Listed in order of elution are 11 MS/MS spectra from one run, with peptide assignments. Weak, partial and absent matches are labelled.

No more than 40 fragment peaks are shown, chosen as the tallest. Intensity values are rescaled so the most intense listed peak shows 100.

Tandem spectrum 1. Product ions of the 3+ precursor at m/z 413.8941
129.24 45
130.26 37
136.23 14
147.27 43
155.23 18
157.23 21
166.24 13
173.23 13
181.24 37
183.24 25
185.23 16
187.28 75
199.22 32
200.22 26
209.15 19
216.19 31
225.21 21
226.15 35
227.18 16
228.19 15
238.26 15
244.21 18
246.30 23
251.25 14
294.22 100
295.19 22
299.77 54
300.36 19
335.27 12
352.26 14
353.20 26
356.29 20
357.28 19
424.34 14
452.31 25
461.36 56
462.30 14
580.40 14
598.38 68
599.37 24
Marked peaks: 147.27 -> y1 | 246.30 -> y2 | 461.36 -> y4 | 598.38 -> y5 | 299.77 -> y5++ | 244.21 -> b2 | 129.24 -> y1-H2O | 226.15 -> b2-H2O | 216.19 -> a2 | 356.29 -> y6++ or y3-H2O | 462.30 -> y4 M+1 | 599.37 -> y5 M+1
Potential peptides: {"ENLATIHSQVK": "99%"}
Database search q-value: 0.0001
Source protein: ATP synthase subunit b (102654955, A0A7M7GTP4)
Protein positions: 173-183
Stretches of unproven order: E1-N2, L3-I6, S8-Q9

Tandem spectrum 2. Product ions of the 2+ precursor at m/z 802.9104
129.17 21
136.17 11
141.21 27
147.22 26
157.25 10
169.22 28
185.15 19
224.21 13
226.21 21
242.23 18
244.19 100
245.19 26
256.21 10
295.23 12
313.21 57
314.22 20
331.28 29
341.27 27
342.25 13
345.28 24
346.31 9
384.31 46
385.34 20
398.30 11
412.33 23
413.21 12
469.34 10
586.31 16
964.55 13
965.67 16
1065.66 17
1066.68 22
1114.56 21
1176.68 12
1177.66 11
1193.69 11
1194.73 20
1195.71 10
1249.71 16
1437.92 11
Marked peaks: 147.22 -> y1 | 244.19 -> y2 | 345.28 -> y3 | 964.55 -> y10 | 1065.66 -> y11 | 1193.69 -> y12 | 169.22 -> b2 | 256.21 -> b3 | 313.21 -> b4 | 412.33 -> b5 | 129.17 -> y1-H2O | 226.21 -> y2-H2O | 398.30 -> y4-H2O | 1176.68 -> y12-NH3 | 295.23 -> b4-H2O | 141.21 -> a2 | 384.31 -> a5 | 1177.66 -> y12-NH3 M+1
Potential peptides: {"APSGVQTSSSSSLATPK": "99%"}
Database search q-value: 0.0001
Source protein: SWI/SNF complex subunit SMARCC2 (LOC409501, A0A7M7M5L0)
Protein positions: 318-334
Stretches of unproven order: A1-P2, S8-A14

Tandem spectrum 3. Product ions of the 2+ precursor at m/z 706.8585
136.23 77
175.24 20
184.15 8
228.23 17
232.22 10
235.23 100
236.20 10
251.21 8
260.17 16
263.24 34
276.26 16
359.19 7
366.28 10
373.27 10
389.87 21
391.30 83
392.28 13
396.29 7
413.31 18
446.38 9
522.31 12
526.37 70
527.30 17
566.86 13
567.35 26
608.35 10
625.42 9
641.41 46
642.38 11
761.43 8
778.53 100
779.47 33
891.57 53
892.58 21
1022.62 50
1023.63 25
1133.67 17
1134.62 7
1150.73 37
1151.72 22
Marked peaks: 175.24 -> y1 | 276.26 -> y2 | 413.31 -> y3 | 526.37 -> y4 | 641.41 -> y5 | 778.53 -> y6 | 389.87 -> y6++ | 891.57 -> y7 | 446.38 -> y7++ | 1022.62 -> y8 | 1150.73 -> y9 | 625.42 -> y10++ | 263.24 -> b2 | 391.30 -> b3 | 522.31 -> b4 | 396.29 -> y3-NH3 | 761.43 -> y6-NH3 | 1133.67 -> y9-NH3 | 566.86 -> y9-H2O++ | 373.27 -> b3-H2O | 235.23 -> a2 | 392.28 -> b3 M+1 | 527.30 -> y4 M+1 | 642.38 -> y5 M+1 | 779.47 -> y6 M+1 | 892.58 -> y7 M+1 | 1023.63 -> y8 M+1 | 1134.62 -> y9-NH3 M+1 | 1151.72 -> y9 M+1
Potential peptides: {"YVQMIHDLHTR": "99%"}
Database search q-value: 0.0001
Source protein: Hexamerin 70b (Hex70b, Q6J4Q1)
Protein positions: 322-332
Stretches of unproven order: none

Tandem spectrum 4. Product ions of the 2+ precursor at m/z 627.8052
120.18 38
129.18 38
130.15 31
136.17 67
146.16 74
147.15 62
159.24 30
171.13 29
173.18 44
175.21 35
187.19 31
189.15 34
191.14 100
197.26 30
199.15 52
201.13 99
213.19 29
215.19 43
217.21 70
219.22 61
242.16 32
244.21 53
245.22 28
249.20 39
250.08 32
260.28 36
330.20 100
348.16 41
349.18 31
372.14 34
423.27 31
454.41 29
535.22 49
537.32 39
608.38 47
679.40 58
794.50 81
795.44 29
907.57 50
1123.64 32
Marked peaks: 260.28 -> y2 | 423.27 -> y3 | 537.32 -> y4 | 608.38 -> y5 | 679.40 -> y6 | 794.50 -> y7 | 907.57 -> y8 | 454.41 -> y8++ | 1123.64 -> y10 | 219.22 -> b2 | 348.16 -> b3 | 129.18 -> y1-H2O | 242.16 -> y2-H2O | 201.13 -> b2-H2O | 330.20 -> b3-H2O | 191.14 -> a2 | 136.17 -> imm. Y | 795.44 -> y7 M+1
Potential peptides: {"MSELDAANYIK": "99%"}
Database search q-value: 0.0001
Source protein: NADPH--cytochrome P450 reductase (LOC724870, A0A7M7H363)
Protein positions: 670-680
Stretches of unproven order: I10-K11

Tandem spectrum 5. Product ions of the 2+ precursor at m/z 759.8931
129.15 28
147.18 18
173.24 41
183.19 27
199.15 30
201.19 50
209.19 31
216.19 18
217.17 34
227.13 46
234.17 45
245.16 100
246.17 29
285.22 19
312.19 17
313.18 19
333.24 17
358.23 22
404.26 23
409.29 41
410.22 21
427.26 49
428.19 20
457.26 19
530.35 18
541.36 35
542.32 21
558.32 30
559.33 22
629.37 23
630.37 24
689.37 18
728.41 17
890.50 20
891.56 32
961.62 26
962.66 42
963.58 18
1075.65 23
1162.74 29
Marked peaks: 147.18 -> y1 | 234.17 -> y2 | 333.24 -> y3 | 404.26 -> y4 | 541.36 -> y5 | 890.50 -> y8 | 961.62 -> y9 | 245.16 -> b2 | 358.23 -> b3 | 558.32 -> b5 | 629.37 -> b6 | 129.15 -> y1-H2O | 216.19 -> y2-H2O | 227.13 -> b2-H2O | 427.26 -> b4-H2O | 217.17 -> a2 | 530.35 -> a5
Potential peptides: {"EDLSLATTFHAVSK": "99%"}
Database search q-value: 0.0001
Source protein: Protein disulfide-isomerase (LOC409911, A0A7M7TFL1)
Protein positions: 160-173
Stretches of unproven order: E1-D2, S4-L5, T7-F9

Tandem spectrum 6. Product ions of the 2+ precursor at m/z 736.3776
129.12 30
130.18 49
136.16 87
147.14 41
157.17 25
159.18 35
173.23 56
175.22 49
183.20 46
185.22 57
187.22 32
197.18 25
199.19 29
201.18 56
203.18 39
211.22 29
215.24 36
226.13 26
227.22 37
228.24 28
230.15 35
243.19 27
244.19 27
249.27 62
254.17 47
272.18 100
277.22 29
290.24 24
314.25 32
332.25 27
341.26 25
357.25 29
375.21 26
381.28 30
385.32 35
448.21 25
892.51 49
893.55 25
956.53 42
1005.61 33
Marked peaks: 147.14 -> y1 | 381.28 -> y3 | 956.53 -> y10 | 203.18 -> b2 | 290.24 -> b3 | 129.12 -> y1-H2O | 277.22 -> y2-NH3 | 185.22 -> b2-H2O | 272.18 -> b3-H2O | 385.32 -> b4-H2O | 175.22 -> a2 | 375.21 -> a4
Potential peptides: {"TTSILGGFGSGLSM(ox)K": "90%"}
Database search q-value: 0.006
Source protein: Tumor protein D53 homolog isoform X1 (726199, A0A7M7INA3)
Protein positions: 287-301
Stretches of unproven order: G6-L12, S13-M14

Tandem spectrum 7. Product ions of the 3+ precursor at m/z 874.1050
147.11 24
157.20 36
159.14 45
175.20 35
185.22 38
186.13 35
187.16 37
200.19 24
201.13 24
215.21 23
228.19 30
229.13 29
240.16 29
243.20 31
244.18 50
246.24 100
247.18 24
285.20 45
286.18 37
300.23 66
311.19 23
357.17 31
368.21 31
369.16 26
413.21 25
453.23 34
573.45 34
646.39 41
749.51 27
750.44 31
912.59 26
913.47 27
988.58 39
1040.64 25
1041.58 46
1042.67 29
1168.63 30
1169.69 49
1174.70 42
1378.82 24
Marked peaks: 175.20 -> y1 | 246.24 -> y2 | 749.51 -> y7 | 912.59 -> y8 | 1040.64 -> y10 | 244.18 -> b3 | 357.17 -> b4 | 157.20 -> y1-H2O | 228.19 -> y2-H2O | 1041.58 -> a12 | 1168.63 -> y11 or b13
Potential peptides: {"GDALSGVQGVQGVQGVQGAYTSISDAR": "90%"}
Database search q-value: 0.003
Source protein: Protein lingerer isoform X1 (LOC413433, A0A7M7L6C8)
Protein positions: 880-906
Stretches of unproven order: G1-A3, S5-Q17, G18-A19, T21-D25

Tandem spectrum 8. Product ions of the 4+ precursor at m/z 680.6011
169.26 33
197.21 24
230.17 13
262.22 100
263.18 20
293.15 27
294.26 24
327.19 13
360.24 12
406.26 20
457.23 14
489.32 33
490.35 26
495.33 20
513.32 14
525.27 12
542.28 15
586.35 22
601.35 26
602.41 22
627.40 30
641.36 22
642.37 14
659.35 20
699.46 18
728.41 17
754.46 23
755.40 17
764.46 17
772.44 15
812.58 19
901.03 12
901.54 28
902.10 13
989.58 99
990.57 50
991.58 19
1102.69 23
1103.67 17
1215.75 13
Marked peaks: 262.22 -> y2 | 490.35 -> y4 | 627.40 -> y5 | 764.46 -> y6 | 989.58 -> y8 | 495.33 -> y8++ | 1102.69 -> y9 | 1215.75 -> y10 | 901.03 -> y15++ | 601.35 -> y15+++ | 659.35 -> b6 | 772.44 -> b7 | 360.24 -> y3-NH3 | 327.19 -> b3-H2O | 542.28 -> b5-H2O | 641.36 -> b6-H2O | 754.46 -> y12++ or b7-H2O | 990.57 -> y8 M+1 | 1103.67 -> y9 M+1
Potential peptides: {"QDTQSVIFPPVYEILPQHHLDSR": "99%"}
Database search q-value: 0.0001
Source protein: Hexamerin 110 (Hex110, A0A7M6UMR7)
Protein positions: 148-170
Stretches of unproven order: Q1-V6, P9-E13, P16-Q17, L20-D21, S22-R23

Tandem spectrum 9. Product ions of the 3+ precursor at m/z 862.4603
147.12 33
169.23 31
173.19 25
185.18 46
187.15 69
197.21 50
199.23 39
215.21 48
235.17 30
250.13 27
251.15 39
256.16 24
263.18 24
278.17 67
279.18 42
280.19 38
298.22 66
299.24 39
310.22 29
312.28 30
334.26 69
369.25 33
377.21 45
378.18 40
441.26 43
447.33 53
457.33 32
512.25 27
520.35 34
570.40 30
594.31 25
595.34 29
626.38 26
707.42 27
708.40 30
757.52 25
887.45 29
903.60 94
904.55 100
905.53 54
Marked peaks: 147.12 -> y1 | 310.22 -> y2 | 457.33 -> y3 | 570.40 -> y4 | 707.42 -> y5 | 903.60 -> y7 | 757.52 -> y19+++ | 215.21 -> b2 | 187.15 -> a2
Potential peptides: {"LTTAYNYVVIDSQTIPVHIFYK": "90%"}
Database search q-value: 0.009
Source protein: Larval-specific very high density lipoprotein precursor (726182, A0A7M6UWP8)
Protein positions: 1446-1467
Stretches of unproven order: L1-T2, A4-I15, P16-V17

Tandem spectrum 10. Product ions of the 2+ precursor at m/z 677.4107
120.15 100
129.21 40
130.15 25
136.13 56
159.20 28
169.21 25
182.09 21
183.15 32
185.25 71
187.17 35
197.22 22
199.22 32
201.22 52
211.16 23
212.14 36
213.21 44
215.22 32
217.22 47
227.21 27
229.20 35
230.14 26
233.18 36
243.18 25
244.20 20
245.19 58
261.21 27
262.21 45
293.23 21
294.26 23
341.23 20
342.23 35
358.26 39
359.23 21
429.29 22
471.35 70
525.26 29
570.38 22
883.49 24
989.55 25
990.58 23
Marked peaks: 570.38 -> y5 | 211.16 -> b2 | 358.26 -> b3 | 129.21 -> y1-H2O | 243.18 -> y2-NH3 | 183.15 -> a2 | 341.23 -> y6-H2O++ or b3-NH3 | 471.35 -> y4 or b4 | 883.49 -> y8 or b8 | 120.15 -> imm. F
Potential peptides: {"LPFLALEVPNLK": "80%", "LPFLALEVPLNK": "5%"}

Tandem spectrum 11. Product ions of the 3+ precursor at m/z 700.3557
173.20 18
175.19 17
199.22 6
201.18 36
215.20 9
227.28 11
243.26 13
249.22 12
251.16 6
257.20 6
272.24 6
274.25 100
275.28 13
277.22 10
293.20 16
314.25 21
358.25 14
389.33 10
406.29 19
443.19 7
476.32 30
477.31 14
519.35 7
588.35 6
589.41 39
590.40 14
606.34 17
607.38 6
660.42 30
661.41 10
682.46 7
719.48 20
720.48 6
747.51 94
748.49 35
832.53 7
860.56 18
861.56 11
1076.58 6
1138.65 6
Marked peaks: 175.19 -> y1 | 274.25 -> y2 | 389.33 -> y3 | 476.32 -> y4 | 589.41 -> y5 | 660.42 -> y6 | 747.51 -> y7 | 860.56 -> y8 | 1138.65 -> y10 | 201.18 -> b2 | 314.25 -> b3 | 606.34 -> b5 | 719.48 -> b6 | 832.53 -> b7 | 1076.58 -> b9 | 257.20 -> y2-NH3 | 588.35 -> b5-H2O | 173.20 -> a2 | 590.40 -> y5 M+1 | 607.38 -> b5 M+1 | 661.41 -> y6 M+1 | 748.49 -> y7 M+1 | 861.56 -> y8 M+1
Potential peptides: {"AELYEILEDYISAISDVR": "99%"}
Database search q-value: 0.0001
Source protein: DnaJ homolog subfamily C member 3 (LOC413441, A0A7M7LPI2)
Protein positions: 181-198
Stretches of unproven order: A1-E2, Y4-E5

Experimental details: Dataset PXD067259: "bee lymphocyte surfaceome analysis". The material is from Apis mellifera. Conditions of this sample: material: hemocytes; extract: cell-surface tryptic shaving peptides. Enzymatic digestion was performed using trypsin. MS instrument: Orbitrap Exploris 240 | fragmentation: HCD. Fragment tolerance: 0.5 m/z.